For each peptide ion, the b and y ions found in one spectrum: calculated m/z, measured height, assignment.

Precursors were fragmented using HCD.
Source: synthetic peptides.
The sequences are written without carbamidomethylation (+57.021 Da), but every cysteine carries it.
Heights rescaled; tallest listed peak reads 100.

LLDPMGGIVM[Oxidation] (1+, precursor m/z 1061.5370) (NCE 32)
166.053 , 34.0 "y1"
227.175 , 5.0 "b2"
265.122 , 74.0 "y2"
342.202 , 26.0 "b3"
378.206 , 7.0 "y3"
435.227 , 8.0 "y4"
439.255 , 11.0 "b4"
492.249 , 18.0 "y5"
570.296 , 8.0 "b5"
623.289 , 6.0 "y6"
627.317 , 15.0 "b6"
684.339 , 100.0 "b7"
720.342 , 72.0 "y7"
797.423 , 60.0 "b8"
835.369 , 6.0 "y8"
896.491 , 13.0 "b9"

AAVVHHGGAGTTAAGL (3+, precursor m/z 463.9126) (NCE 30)
132.102 , 85.7 "y1"
143.081 , 9.5 "b2"
189.123 , 100.0 "y2"
242.150 , 15.9 "b3"
260.160 , 11.1 "y3"
341.218 , 3.2 "b4"
365.193 , 1.6 "b8^2"
400.712 , 6.3 "b9^2"
429.222 , 15.9 "b10^2"
478.277 , 4.8 "b5"
479.746 , 23.8 "b11^2"
525.260 , 3.2 "y12^2"
530.270 , 47.6 "b12^2"
565.789 , 34.9 "b13^2"
601.307 , 11.1 "b14^2"
615.336 , 7.9 "b6"
629.818 , 7.9 "b15^2"
729.379 , 3.2 "b8"
800.416 , 7.9 "b9"
857.438 , 9.5 "b10"
958.485 , 4.8 "b11"
1059.533 , 3.2 "b12"

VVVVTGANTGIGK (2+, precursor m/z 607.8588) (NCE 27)
147.113 , 1.0 "y1"
199.144 , 100.0 "b2"
204.134 , 9.0 "y2"
298.213 , 64.0 "b3"
317.218 , 2.0 "y3"
374.240 , 4.0 "y4"
397.281 , 12.0 "b4"
409.722 , 7.0 "y9^2"
459.256 , 3.0 "y10^2"
475.287 , 3.0 "y5"
498.329 , 5.0 "b5"
508.790 , 5.0 "y11^2"
589.330 , 5.0 "y6"
660.367 , 6.0 "y7"
717.389 , 38.0 "y8"
818.437 , 70.0 "y9"
917.505 , 39.0 "y10"
1016.573 , 37.0 "y11"
1115.642 , 1.0 "y12"

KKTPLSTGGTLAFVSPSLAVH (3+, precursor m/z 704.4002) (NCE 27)
129.102 , 8.0 "b2^2"
156.077 , 26.0 "y1"
255.145 , 11.0 "y2"
257.197 , 2.0 "b2"
312.179 , 19.0 "y6^2"
326.182 , 7.0 "y3"
355.695 , 12.0 "y7^2"
358.245 , 5.0 "b3"
405.229 , 2.0 "y8^2"
439.266 , 4.0 "y4"
478.764 , 5.0 "y9^2"
486.280 , 10.0 "b10^2"
514.282 , 1.0 "y10^2"
526.298 , 7.0 "y5"
542.822 , 22.0 "b11^2"
568.382 , 4.0 "b5"
578.340 , 57.0 "b12^2"
623.351 , 63.0 "y6"
651.874 , 63.0 "b13^2"
655.414 , 4.0 "b6"
701.409 , 57.0 "b14^2"
710.383 , 100.0 "y7"
744.925 , 22.0 "b15^2"
756.461 , 3.0 "b7"
793.451 , 1.0 "b16^2"
809.452 , 47.0 "y8"
813.483 , 1.0 "b8"
870.504 , 2.0 "b9"
877.478 , 1.0 "y18^2"
893.509 , 2.0 "b18^2"
929.028 , 3.0 "b19^2"
956.520 , 34.0 "y9"
971.552 , 8.0 "b10"
978.562 , 4.0 "b20^2"
1027.557 , 22.0 "y10"
1084.636 , 7.0 "b11"
1140.641 , 3.0 "y11"
1155.673 , 13.0 "b12"
1302.742 , 5.0 "b13"

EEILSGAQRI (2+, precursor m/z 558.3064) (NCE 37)
259.092 , 53.0 "b2"
288.203 , 3.0 "y2"
372.177 , 7.0 "b3"
416.262 , 4.0 "y3"
487.299 , 5.0 "y4"
544.320 , 31.0 "y5"
631.352 , 100.0 "y6"
744.436 , 55.0 "y7"
857.520 , 17.0 "y8"

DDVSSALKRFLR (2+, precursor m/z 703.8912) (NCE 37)
175.119 , 40.0 "y1"
231.061 , 19.0 "b2"
288.203 , 4.0 "y2"
330.130 , 11.0 "b3"
416.779 , 2.0 "y6^2"
417.162 , 5.0 "b4"
435.271 , 9.0 "y3"
452.298 , 4.0 "y7^2"
495.814 , 5.0 "y8^2"
539.330 , 10.0 "y9^2"
575.231 , 1.0 "b6"
588.864 , 100.0 "y10^2"
591.373 , 2.0 "y4"
646.378 , 45.0 "y11^2"
719.468 , 2.0 "y5"
832.552 , 2.0 "y6"
972.511 , 2.0 "b9"
990.621 , 2.0 "y8"
1077.653 , 4.0 "y9"
1119.579 , 2.0 "b10"
1232.663 , 4.0 "b11"

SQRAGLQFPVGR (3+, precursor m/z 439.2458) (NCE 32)
175.119 , 13.0 "y1"
214.634 , 18.0 "y4^2"
216.098 , 2.0 "b2"
232.140 , 8.0 "y2"
288.169 , 2.0 "y5^2"
307.174 , 4.0 "b6^2"
331.209 , 16.0 "y3"
371.204 , 2.0 "b7^2"
372.199 , 4.0 "b3"
428.262 , 100.0 "y4"
443.236 , 2.0 "b4"
500.258 , 18.0 "b5"
550.820 , 2.0 "y10^2"
575.330 , 27.0 "y5"
613.342 , 26.0 "b6"
703.389 , 3.0 "y6"
741.400 , 34.0 "b7"
888.469 , 3.0 "b8"

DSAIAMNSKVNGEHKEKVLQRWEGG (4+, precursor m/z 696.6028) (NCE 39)
133.061 , 14.9 "y2"
203.066 , 76.6 "b2"
274.103 , 53.2 "b3"
458.225 , 21.3 "b5"
566.277 , 25.5 "b11^2"
604.284 , 36.2 "y5"
665.357 , 40.4 "y17^3"
694.368 , 17.0 "y18^3"
732.342 , 38.3 "y6"
733.897 , 38.3 "y12^2"
845.426 , 100.0 "y7"
883.950 , 46.8 "y15^2"
884.450 , 40.4 "b23^3"
933.484 , 80.9 "y16^2"
944.495 , 83.0 "y8"
997.532 , 25.5 "y17^2"
1041.048 , 31.9 "y18^2"
1072.590 , 63.8 "y9"
1098.069 , 21.3 "y19^2"
1201.632 , 63.8 "y10"
1329.727 , 19.2 "y11"

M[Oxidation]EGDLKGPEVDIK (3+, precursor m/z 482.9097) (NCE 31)
147.113 , 50.0 "y1"
260.197 , 100.0 "y2"
277.085 , 10.0 "b2"
334.107 , 1.0 "b3"
350.697 , 7.0 "y6^2"
375.224 , 7.0 "y3"
379.208 , 6.0 "y7^2"
443.256 , 11.0 "y8^2"
449.134 , 12.0 "b4"
474.292 , 11.0 "y4"
487.218 , 2.0 "b9^2"
499.798 , 15.0 "y9^2"
557.311 , 3.0 "y10^2"
585.822 , 19.0 "y11^2"
594.266 , 4.0 "b11^2"
603.335 , 8.0 "y5"
650.343 , 8.0 "y12^2"
700.388 , 11.0 "y6"
757.409 , 39.0 "y7"
885.504 , 4.0 "y8"

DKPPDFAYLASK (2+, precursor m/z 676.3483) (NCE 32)
147.113 , 5.0 "y1"
234.145 , 8.0 "y2"
244.129 , 5.0 "b2"
305.182 , 4.0 "y3"
341.182 , 2.0 "b3"
418.266 , 2.0 "y4"
506.261 , 11.0 "y9^2"
554.787 , 100.0 "y10^2"
581.329 , 2.0 "y5"
618.835 , 2.0 "y11^2"
652.366 , 2.0 "y6"
799.435 , 4.0 "y7"
914.462 , 4.0 "y8"
1011.515 , 17.0 "y9"
1108.567 , 20.0 "y10"

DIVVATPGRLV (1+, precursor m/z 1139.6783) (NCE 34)
229.118 , 26.0 "b2"
231.170 , 2.0 "y2"
328.187 , 58.0 "b3"
387.271 , 4.0 "y3"
427.255 , 38.0 "b4"
444.293 , 2.0 "y4"
498.292 , 24.0 "b5"
541.346 , 45.0 "y5"
599.340 , 14.0 "b6"
642.393 , 12.0 "y6"
713.430 , 10.0 "y7"
812.499 , 7.0 "y8"
909.515 , 31.0 "b9"
911.567 , 6.0 "y9"
1022.599 , 12.0 "b10"
1024.651 , 100.0 "y10"

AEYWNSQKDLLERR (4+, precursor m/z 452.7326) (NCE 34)
166.114 , 8.0 "y2^2"
175.119 , 21.0 "y1"
201.087 , 26.0 "b2"
287.177 , 1.0 "y4^2"
331.220 , 11.0 "y2"
343.719 , 32.0 "y5^2"
382.219 , 3.0 "y9^3"
401.233 , 8.0 "y6^2"
420.234 , 5.0 "y10^3"
460.263 , 2.0 "y3"
465.280 , 9.0 "y7^2"
482.260 , 8.0 "y11^3"
529.309 , 8.0 "y8^2"
536.615 , 7.0 "y12^3"
572.825 , 39.0 "y9^2"
573.347 , 20.0 "y4"
629.847 , 100.0 "y10^2"
686.431 , 9.0 "y5"
722.886 , 41.0 "y11^2"
801.458 , 2.0 "y6"